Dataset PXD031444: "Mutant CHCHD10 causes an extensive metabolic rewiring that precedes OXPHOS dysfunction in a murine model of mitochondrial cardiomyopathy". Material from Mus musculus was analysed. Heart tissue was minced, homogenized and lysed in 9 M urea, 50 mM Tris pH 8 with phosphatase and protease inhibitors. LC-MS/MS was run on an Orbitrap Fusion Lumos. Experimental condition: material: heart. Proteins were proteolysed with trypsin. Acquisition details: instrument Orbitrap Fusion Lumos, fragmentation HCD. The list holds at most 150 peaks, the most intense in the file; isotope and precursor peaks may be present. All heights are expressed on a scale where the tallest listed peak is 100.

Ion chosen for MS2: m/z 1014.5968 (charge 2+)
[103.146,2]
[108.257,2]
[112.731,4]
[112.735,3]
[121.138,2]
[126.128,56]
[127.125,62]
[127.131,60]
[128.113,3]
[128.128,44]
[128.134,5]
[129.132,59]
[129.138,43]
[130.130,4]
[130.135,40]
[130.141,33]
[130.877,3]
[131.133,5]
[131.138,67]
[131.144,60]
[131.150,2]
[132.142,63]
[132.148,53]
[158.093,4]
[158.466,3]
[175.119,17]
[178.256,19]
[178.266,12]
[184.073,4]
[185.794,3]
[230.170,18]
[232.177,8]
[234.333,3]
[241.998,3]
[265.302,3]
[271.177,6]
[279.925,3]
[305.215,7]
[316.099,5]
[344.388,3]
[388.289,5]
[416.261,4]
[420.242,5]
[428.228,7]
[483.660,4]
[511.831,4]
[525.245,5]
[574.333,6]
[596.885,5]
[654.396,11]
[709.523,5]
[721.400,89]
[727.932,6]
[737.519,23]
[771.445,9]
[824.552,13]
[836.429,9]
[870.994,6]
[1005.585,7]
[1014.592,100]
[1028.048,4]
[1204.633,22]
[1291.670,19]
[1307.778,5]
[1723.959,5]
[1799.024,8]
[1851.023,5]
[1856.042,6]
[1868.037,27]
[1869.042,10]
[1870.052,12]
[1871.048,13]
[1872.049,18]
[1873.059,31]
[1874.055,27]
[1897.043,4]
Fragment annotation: 1014.592 -> precursor++; 721.400 -> y6; 131.138 -> tag reporter; 132.142 -> tag reporter; 127.125 -> tag reporter; 131.144 -> tag reporter; 127.131 -> tag reporter; 129.132 -> tag reporter; 126.128 -> tag reporter; 132.148 -> tag reporter; 128.128 -> tag reporter; 129.138 -> tag reporter; 130.135 -> tag reporter; 130.141 -> tag reporter; 737.519 -> b1; 1204.633 -> y11; 1291.670 -> y12; 175.119 -> y1; 824.552 -> b2; 654.396 -> b7++; 836.429 -> y7; 771.445 -> b9++; 305.215 -> intact tag; 1005.585 -> precursor-H2O++; 870.994 -> b11++; 574.333 -> y5; 271.177 -> y2-NH3; 727.932 -> b8++; 131.133 -> tag reporter; 596.885 -> b6++; 709.523 -> a1; 1723.959 -> b11-NH3; 128.134 -> tag reporter; 1307.778 -> b7; 130.130 -> tag reporter; 416.261 -> y3; 158.093 -> y1-NH3; 131.150 -> tag reporter
Best match: (tmtpro)-K(tmtpro)SPTVADFSAQIR
Probability: 0.99
Not ruled out: none
Precursor mass error: +6.4 ppm
Explained intensity: 77%
Bonds covered: 9 of 12
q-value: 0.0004
Source protein: Cullin-associated NEDD8-dissociated protein 2 (Cand2, Q6ZQ73)
Protein positions: 1195-1207
Precursor neutral mass: 2027.179 Da